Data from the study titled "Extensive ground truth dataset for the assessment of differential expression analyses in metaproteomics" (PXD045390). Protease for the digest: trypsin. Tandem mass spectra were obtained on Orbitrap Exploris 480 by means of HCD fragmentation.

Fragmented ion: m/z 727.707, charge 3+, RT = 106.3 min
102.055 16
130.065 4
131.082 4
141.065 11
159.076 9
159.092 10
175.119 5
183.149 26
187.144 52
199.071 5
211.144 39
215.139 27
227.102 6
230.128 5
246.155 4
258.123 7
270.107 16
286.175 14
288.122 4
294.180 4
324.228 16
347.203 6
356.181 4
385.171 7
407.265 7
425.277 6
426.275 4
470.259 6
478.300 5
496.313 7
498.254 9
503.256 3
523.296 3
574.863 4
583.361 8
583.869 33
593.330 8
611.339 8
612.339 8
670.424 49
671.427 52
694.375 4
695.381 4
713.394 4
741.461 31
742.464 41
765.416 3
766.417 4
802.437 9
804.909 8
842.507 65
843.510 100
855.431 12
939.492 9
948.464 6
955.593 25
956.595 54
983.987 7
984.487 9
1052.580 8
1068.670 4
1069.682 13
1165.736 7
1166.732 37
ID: TIAWTGDGNNVLHSLVEGAAR (confident)
Modified residues: none
Chemical formula: C94H149N29O31
Theoretical neutral mass: 2180.0974 Da
Neutral mass: 2180.099 Da
Fragment ions:
y1 175.12
y2 246.16
y5 503.26
y8 802.44
y9 939.49
y9++ 470.26
y10 1052.58
y16++ 804.91
y17++ 855.43
y18++ 948.46
y19++ 983.99
b2 215.14
b3 286.18
a2 187.14
imm(E) 102.06
imm(W) 159.09
y19++ isotope 984.49
Probable second peptide in the scan: ASEPLLTAPLLTAR (2+), giving b2 159.08, y3 347.20, b4 385.17, b5 498.25, b6 611.34, y6 670.42, y7 741.46, y8 842.51, y9 955.59, y10 1068.67